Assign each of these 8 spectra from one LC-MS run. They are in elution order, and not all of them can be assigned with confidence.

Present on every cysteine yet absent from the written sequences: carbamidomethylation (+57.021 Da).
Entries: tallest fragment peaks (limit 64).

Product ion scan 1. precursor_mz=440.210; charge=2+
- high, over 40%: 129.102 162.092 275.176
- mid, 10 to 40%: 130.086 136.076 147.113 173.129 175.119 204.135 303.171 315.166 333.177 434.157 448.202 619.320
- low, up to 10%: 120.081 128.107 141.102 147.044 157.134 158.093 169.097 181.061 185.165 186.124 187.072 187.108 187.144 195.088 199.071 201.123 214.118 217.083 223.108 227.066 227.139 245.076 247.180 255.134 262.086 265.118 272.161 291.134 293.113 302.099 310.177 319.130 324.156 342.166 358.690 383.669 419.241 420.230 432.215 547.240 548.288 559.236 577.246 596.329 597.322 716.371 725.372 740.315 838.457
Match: [+26.0157]-IYEDEGK, 90%
Calculated monoisotopic mass: 878.4022 Da | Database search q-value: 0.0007 | From protein: LysM domain protein (TDE_0018, Q73RR7) | Taxon: Treponema denticola | Measured neutral mass: 878.405 Da | Order not fixed by the main ion series: none
Ion assignments:
mz,ion
275.18,a2
129.10,y1-H2O
204.14,y2
136.08,immonium Y
147.11,y1
315.17,y3-H2O
130.09,y1-NH3
333.18,y3
303.17,b2
448.20,y4
577.25,y5
186.12,y2-H2O
559.24,y5-H2O
227.07,internal ED-H2O
245.08,internal ED
187.11,y2-NH3
547.24,b4
187.07,internal EG
432.22,b3
740.32,y6
293.11,internal YE
265.12,internal YE-CO
217.08,internal ED-CO
302.10,internal DEG

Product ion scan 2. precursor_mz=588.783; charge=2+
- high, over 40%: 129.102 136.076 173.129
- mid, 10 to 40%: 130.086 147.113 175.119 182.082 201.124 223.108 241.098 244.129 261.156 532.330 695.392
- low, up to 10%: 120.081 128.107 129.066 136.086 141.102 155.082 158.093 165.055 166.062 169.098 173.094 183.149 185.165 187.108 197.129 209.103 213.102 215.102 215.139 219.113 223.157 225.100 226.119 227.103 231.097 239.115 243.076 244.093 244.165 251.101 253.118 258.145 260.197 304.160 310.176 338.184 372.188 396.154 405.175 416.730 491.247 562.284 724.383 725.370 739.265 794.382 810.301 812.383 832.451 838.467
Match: SLYSYATENK isolated at M+1, 99%
Calculated monoisotopic mass: 1174.5506 Da | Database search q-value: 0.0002 | From protein: Surface antigen, putative (TDE_1636, Q73M73) | Taxon: Treponema denticola | Measured neutral mass: 1175.551 Da (M+1 peak) | Order not fixed by the main ion series: S1-L2, S4-Y5, T7-E8
Ion assignments:
mz,ion
136.08,immonium Y
173.13,a2
129.10,y1-H2O
147.11,y1
201.12,b2
261.16,y2
130.09,y1-NH3
244.13,y2-NH3
223.11,internal YS-CO
491.25,y4
562.28,y5
251.10,internal YS
812.38,y7
372.19,y3-H2O
155.08,internal AT-H2O
231.10,internal TE
173.09,internal AT
244.09,internal EN

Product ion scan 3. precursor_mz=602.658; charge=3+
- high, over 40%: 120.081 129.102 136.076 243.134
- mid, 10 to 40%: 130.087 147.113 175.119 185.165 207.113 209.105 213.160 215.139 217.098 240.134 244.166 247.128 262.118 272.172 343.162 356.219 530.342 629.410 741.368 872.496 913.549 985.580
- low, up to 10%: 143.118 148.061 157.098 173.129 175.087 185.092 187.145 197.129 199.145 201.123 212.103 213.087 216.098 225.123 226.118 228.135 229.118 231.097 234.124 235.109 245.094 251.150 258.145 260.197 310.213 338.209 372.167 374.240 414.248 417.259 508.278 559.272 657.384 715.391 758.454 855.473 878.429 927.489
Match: FNTEAEKLNEVINKR isolated at M+1, 99%
Calculated monoisotopic mass: 1803.9479 Da | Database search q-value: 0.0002 | From protein: Uncharacterized protein (TDE_2293, Q73KC5) | Taxon: Treponema denticola | Measured neutral mass: 1804.952 Da (M+1 peak) | Order not fixed by the main ion series: F1-N2, T3-E4, A5-K7, N13-K14
Ion assignments:
mz,ion
120.08,immonium F
175.12,y1
343.16,internal NEV
872.50,y7
985.58,y8
530.34,y4
262.12,b2
629.41,y5
855.47,y7-NH3
245.09,b2-NH3
417.26,y3
758.45,y6
234.12,a2
657.38,y11++

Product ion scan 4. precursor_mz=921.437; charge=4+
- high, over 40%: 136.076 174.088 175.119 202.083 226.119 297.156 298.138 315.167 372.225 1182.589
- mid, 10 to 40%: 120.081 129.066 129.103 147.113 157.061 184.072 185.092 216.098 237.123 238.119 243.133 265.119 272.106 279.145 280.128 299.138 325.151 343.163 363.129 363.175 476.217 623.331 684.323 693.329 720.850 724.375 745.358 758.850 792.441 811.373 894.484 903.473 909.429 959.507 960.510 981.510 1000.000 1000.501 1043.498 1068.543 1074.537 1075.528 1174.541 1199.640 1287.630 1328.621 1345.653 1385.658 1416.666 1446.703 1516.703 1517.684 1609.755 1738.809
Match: NSLPSGTPPAHYYSLGGMIEYTYNSSGITNHPQK isolated at M+1, 90%
Calculated monoisotopic mass: 3680.7206 Da | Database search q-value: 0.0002 | From protein: Surface antigen, putative (TDE_1636, Q73M73) | Taxon: Treponema denticola | Measured neutral mass: 3681.719 Da (M+1 peak) | Order not fixed by the main ion series: N1-S2, P4-Y13, S14-I19, G27-I28, N30-H31, P32-Q33
Ion assignments:
mz,ion
315.17,b3
202.08,b2
136.08,immonium Y
297.16,b3-H2O
372.23,y3
174.09,a2
226.12,internal PQ
1182.59,y11
298.14,b3-NH3
216.10,internal TN
1068.54,y10
724.38,y6
1345.65,y12
184.07,b2-H2O
343.16,internal PSGT
981.51,y9
129.10,y1-H2O
1446.70,y13
693.33,b13++
684.32,b13-H2O++
894.48,y8
237.12,internal YT-CO
265.12,internal YT
623.33,y5
1738.81,y15
243.13,internal IE
147.11,y1
185.09,internal PS
1385.66,b13
1328.62,y12-NH3
1609.76,y14

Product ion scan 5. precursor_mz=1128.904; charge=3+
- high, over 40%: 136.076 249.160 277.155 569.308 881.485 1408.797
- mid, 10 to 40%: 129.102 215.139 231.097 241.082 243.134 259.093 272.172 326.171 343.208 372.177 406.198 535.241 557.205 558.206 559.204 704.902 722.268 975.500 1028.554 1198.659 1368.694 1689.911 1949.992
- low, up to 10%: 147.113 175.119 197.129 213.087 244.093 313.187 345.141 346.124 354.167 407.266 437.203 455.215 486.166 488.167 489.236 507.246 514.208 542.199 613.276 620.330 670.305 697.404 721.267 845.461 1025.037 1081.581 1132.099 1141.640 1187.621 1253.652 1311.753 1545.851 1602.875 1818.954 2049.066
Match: YLEELTEDQTLVMESGHPLGLFPSKPEAPR isolated at M+1, 99%
Calculated monoisotopic mass: 3382.6755 Da | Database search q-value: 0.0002 | From protein: Urocanate hydratase (hutU, Q73JG9) | Taxon: Treponema denticola | Measured neutral mass: 3383.690 Da (M+1 peak) | Order not fixed by the main ion series: Y1-L2, T6-E7, D8-Q9, P23-S24, P26-E27
Ion assignments:
mz,ion
249.16,a2
1408.80,y13
136.08,immonium Y
277.16,b2
881.49,y8
569.31,y5
259.09,internal EE
372.18,internal LEE
243.13,internal LE
1028.55,y9
406.20,b3
343.21,y3
215.14,internal LT
1198.66,y11
535.24,b4
1949.99,y18
272.17,y2
231.10,internal TE
241.08,internal EE-H2O
1368.69,y25++
975.50,y18++
1689.91,y16
704.90,y13++
354.17,internal LEE-H2O
1025.04,y19++
244.09,internal DQ
1253.65,y23++
1545.85,y14
507.25,a4
197.13,internal LT-H2O
1602.88,y15
175.12,y1
1311.75,y12
845.46,y16++
1818.95,y17
213.09,internal TE-H2O
1132.10,y21++
1187.62,y22-NH3++
346.12,internal TED
1081.58,y20++
1141.64,y10
313.19,internal PSK
697.40,y6
2049.07,y19
345.14,internal DQT

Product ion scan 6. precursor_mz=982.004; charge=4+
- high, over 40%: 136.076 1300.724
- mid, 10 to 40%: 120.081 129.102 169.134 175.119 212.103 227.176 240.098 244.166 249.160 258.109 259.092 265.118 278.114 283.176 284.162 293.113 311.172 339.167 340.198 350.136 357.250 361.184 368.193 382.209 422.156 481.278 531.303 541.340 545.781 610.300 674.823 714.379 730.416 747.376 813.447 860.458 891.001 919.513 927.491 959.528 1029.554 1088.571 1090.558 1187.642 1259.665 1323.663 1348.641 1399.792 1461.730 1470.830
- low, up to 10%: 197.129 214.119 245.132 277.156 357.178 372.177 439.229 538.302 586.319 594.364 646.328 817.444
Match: KGTGELGAVNYEELLYEGYGPGGVAVLVEVLTDNKNR isolated at M+1, 99%
Calculated monoisotopic mass: 3922.9953 Da | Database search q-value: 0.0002 | From protein: Probable transcriptional regulatory protein TDE_1487 (TDE_1487, P62042) | Taxon: Treponema denticola | Measured neutral mass: 3923.987 Da (M+1 peak) | Order not fixed by the main ion series: K1-L6, G7-A8, L15-E17, G18-Y19, P21-V24, N34-N36
Ion assignments:
mz,ion
136.08,immonium Y
1300.72,y11
1187.64,y10
531.30,y4
1088.57,y9
293.11,internal YE
1470.83,y13
927.49,b10
813.45,b9
1348.64,b13
860.46,y7
382.21,internal PGGVA
747.38,y6
311.17,internal PGGV
919.51,y18++
674.82,b13++
714.38,b8
959.53,y8
1399.79,y12
891.00,y17++
481.28,internal PGGVAV
610.30,b12++
259.09,internal EE
212.10,internal GPG
350.14,internal YEG
545.78,b11++
175.12,y1
265.12,internal YE-CO
249.16,internal LY-CO
278.11,internal NY
422.16,internal YEE
1461.73,b14
1029.55,y20++
1090.56,b11
227.18,internal LL
372.18,internal EEL
646.33,y5
277.16,internal LY
357.18,internal GELG
586.32,b6
214.12,internal VN

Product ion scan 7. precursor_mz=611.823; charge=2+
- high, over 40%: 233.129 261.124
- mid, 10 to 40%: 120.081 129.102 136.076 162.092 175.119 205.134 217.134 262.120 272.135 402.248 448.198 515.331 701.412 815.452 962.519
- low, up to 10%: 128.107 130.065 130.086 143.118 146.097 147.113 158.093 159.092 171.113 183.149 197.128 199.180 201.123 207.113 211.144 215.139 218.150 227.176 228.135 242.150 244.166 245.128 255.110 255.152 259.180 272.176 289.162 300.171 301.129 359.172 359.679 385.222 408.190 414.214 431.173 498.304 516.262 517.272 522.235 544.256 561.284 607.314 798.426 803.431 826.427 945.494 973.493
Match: [+26.0157]-YAFNWLINR, 85%; anything else, 15%
Calculated monoisotopic mass: 1221.6295 Da | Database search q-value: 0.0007 | From protein: Lipoprotein, putative (TDE_1072, Q73NT0) | Taxon: Treponema denticola | Measured neutral mass: 1221.631 Da | Order not fixed by the main ion series: Y1-A2
Ion assignments:
mz,ion
233.13,a2
261.12,b2
162.09,a1
962.52,y7
815.45,y6
120.08,immonium F
175.12,y1
136.08,immonium Y
515.33,y4
701.41,y5
402.25,y3
262.12,internal FN
272.14,y2-NH3
448.20,internal FNW
159.09,immonium W
289.16,y2
798.43,y6-NH3
414.21,internal NWL
301.13,internal NW
945.49,y7-NH3
199.18,internal LI-CO
408.19,b3
300.17,internal WL
227.18,internal LI
158.09,y1-NH3
385.22,y3-NH3
522.24,b4
498.30,y4-NH3
561.28,internal FNWL
272.18,internal WL-CO
228.14,internal IN

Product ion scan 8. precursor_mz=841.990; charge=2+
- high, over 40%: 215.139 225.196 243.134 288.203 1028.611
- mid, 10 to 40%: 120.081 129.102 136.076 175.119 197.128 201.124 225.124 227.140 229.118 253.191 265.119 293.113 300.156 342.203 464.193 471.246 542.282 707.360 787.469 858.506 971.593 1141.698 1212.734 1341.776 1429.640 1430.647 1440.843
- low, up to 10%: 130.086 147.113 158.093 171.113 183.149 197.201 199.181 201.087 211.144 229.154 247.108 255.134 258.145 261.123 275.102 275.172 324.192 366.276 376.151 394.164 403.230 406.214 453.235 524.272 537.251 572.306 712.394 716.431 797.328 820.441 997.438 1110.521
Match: [+42.0106]-TVVEAIGIAASLIDLR, 75%; anything else, 25%
Measured neutral mass: 1681.965 Da
Ion assignments:
mz,ion
288.20,y2
1028.61,y10
243.13,b2
215.14,a2
471.25,b4
175.12,y1
858.51,y8
229.12,internal VE
542.28,b5
300.16,internal VEA
1141.70,y11
225.12,b2-H2O
342.20,b3
787.47,y7
1341.78,y13
1212.73,y12
201.12,internal SL
1440.84,y14
971.59,y9
712.39,b7
524.27,b5-H2O
716.43,y6
403.23,y3
324.19,b3-H2O
453.24,b4-H2O
171.11,internal IG
158.09,y1-NH3
201.09,internal EA

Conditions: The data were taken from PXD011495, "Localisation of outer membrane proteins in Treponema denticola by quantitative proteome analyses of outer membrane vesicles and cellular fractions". The sample was sourced from Treponema denticola ATCC 35405. Sample conditions: strain: ATCC 35405. Proteolytic enzyme: trypsin. Instrument: Q Exactive (fragmentation by HCD).